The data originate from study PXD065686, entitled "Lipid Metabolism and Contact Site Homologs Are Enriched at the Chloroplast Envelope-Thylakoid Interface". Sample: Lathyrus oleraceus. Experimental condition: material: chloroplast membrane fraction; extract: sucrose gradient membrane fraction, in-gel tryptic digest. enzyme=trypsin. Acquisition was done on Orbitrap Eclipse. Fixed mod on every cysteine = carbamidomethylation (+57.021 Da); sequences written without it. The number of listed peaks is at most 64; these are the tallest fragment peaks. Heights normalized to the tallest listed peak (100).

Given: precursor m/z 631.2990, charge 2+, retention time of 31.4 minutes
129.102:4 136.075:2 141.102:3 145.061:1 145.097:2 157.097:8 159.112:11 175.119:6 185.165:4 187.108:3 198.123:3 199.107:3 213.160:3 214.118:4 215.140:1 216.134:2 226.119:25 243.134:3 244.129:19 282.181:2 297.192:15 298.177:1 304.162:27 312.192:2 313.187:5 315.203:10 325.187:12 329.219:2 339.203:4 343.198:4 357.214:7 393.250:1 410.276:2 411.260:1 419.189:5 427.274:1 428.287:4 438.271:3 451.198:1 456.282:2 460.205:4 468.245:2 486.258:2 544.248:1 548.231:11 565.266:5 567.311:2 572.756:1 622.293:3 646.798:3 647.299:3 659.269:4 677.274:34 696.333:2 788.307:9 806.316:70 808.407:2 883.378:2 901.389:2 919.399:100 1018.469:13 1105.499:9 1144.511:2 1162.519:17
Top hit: VGSVLEEEDER
Probability: 99%
Modifications: none
Molecular formula: C51H84N14O23
Theoretical neutral mass: 1260.5834 Da
Error: +0.1 ppm
Explained intensity: 86%
Cleavages seen: 10 of 10
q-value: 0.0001
Taxon: Pisum sativum
Stretches of unproven order: none
Ions assigned: a2 (129.10), int. GS (145.06), b2 (157.10), int. SV-28 (159.11), y1 (175.12), int. VL-28 (185.17), int. SV (187.11), int. VL (213.16), int. LE-28 (215.14), a3 (216.13), b3-18 (226.12), int. LE (243.13), b3 (244.13), y2 (304.16), a4 (315.20), b4-18 (325.19), b4 (343.20), int. GSVL (357.21), y3 (419.19), a5 (428.29), b5-18 (438.27), y7-18(2+) (451.20), b5 (456.28), y7(2+) (460.21), y9-18(2+) (544.25), y4 (548.23), b6-18 (567.31), y10-18(2+) (572.76), parent-18(2+) (622.29), y5-18 (659.27), y5 (677.27), y6-18 (788.31), y6 (806.32), y7-18 (901.39), y7 (919.40), y8 (1018.47), y9 (1105.50), y10-18 (1144.51), y10 (1162.52)